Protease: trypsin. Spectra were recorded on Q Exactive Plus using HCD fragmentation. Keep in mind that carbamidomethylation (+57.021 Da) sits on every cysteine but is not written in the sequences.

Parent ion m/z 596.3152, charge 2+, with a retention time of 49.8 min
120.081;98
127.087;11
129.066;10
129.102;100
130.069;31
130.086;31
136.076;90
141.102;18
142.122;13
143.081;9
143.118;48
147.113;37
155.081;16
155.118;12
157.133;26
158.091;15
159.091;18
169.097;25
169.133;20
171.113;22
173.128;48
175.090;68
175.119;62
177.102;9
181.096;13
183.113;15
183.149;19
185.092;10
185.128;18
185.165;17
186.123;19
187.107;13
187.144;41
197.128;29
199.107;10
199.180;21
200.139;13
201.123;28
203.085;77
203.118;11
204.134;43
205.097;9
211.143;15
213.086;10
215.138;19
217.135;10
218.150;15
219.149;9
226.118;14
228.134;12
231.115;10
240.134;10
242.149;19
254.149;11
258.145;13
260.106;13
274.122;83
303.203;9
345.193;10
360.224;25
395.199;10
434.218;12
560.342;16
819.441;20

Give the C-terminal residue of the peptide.
Residue: lysine (K).

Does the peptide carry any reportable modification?
No, none to report.

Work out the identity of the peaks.
  147.113 y1 +K
  204.134 y2 +G
  303.203 y3 +V
  360.224 y4 +G
  560.342 y6 +SL
  819.441 y8 +MQ
  203.085 b2 +MA
  274.122 b3 +A
  129.102 y1-H2O
  130.086 y1-NH3
  186.123 y2-H2O
  187.107 y2-NH3
  175.090 a2
  240.134 int(SLG-H2O)
  242.149 int(AAV)
  258.145 int(SLG)

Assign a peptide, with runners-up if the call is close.
MAAVMQSLGVGK (almost certain)

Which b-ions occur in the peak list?
b2 and b3.

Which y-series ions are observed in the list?
y1, y2, y3, y4, y6 and y8.